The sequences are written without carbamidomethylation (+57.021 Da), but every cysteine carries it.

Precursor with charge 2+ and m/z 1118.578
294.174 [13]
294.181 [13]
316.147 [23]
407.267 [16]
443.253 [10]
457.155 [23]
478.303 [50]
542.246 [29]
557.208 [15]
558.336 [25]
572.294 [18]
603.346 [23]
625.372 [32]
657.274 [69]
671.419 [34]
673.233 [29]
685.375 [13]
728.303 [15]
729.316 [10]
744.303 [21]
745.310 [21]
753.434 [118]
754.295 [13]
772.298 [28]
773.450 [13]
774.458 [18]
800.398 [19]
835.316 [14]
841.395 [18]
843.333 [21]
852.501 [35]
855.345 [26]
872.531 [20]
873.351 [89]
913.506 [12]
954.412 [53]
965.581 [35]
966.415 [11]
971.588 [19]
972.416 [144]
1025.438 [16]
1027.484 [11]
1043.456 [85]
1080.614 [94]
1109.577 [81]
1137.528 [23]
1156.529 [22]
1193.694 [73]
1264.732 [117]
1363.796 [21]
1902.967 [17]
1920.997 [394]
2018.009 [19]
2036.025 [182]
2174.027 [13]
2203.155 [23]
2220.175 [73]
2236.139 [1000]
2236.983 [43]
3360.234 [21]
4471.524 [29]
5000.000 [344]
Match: TVDPEDSEVAIDLVQFAIFK
Confidence: 99%
Mods: none | Calculated monoisotopic mass: 2235.1311 Da | Bonds covered: 16 of 19 | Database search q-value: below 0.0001
Interpreted peaks: y2 at 294.181, b3 at 316.147, y3 at 407.267, internal-DPED at 457.155, y4 at 478.303, b5 at 542.246, y5 at 625.372, b6 at 657.274, b7 at 744.303, y6 at 753.434, y7 at 852.501, b8-18 at 855.345, b8 at 873.351, b9-18 at 954.412, y8 at 965.581, b9 at 972.416, b10-18 at 1025.438, b10 at 1043.456, y9 at 1080.614, precursor-18^2 at 1109.577, b11 at 1156.529, y10 at 1193.694, y11 at 1264.732, y12 at 1363.796, y17-18 at 1902.967, y17 at 1920.997, y18-18 at 2018.009, y18 at 2036.025, precursor at 2236.139

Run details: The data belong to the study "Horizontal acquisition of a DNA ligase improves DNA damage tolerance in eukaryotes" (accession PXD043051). Taxonomy: Adineta vaga. The sample: material: whole animal soluble protein extract. Protein digestion was performed with trypsin. The mass spectrometer was timsTOF Pro.